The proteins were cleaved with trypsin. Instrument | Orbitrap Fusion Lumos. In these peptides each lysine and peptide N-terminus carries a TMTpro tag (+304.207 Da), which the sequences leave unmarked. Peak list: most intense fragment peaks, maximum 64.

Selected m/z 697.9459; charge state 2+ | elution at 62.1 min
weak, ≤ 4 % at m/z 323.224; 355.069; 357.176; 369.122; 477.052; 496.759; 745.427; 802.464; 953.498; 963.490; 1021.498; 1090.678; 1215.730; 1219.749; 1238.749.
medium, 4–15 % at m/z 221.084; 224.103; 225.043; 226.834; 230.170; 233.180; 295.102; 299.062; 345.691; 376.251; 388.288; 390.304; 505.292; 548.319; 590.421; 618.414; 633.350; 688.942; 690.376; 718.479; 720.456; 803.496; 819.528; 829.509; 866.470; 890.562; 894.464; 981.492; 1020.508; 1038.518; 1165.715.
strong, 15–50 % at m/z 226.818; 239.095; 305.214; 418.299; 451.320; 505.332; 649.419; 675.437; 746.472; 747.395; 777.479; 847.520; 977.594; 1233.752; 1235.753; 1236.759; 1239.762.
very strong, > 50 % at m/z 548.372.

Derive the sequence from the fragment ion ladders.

In neutral form, the 2+ precursor at m/z 697.9459 has a mass of 1393.877 Da.

In the y series, reading runs from the C-terminus and begins at water plus a proton (19.018):
y1 451.320: +432.302 = K(+304.21)
y2 548.372: +97.052 = P
y3 649.419: +101.047 = T
y4 720.456: +71.037 = A
y5 777.479: +57.023 = G
y6 890.562: +113.083 = L/I
y7 977.594: +87.032 = S
MH+ exceeds the last y ion by 417.29, corresponding to L/I with the terminal +304.21

b series (read from the N-terminus; start 1.007, a proton):
b1 418.299: +417.292 = L/I with the terminal +304.21
b2 505.332: +87.033 = S
b3 618.414: +113.082 = L/I
b4 675.437: +57.023 = G
b5 746.472: +71.035 = A
b6 847.520: +101.048 = T
The last b ion falls 529.35 short of MH+ minus water, which corresponds to a mass that would fit K(+304.21) + P

It matches LSLGATPK, which is 1393.879 Da by calculation. The masses do not tell L from I, so that choice is not read from the ladders.

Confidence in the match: 99%
Assigned peaks: 548.372 -> y2; 847.520 -> b6; 418.299 -> b1; 746.472 -> b5; 505.332 -> b2; 649.419 -> y3; 777.479 -> y5; 305.214 -> intact tag; 977.594 -> y7; 451.320 -> y1; 675.437 -> b4; 618.414 -> b3; 390.304 -> a1; 720.456 -> y4; 590.421 -> a3; 890.562 -> y6; 829.509 -> b6-H2O; 819.528 -> a6; 718.479 -> a5; 688.942 -> p-H2O++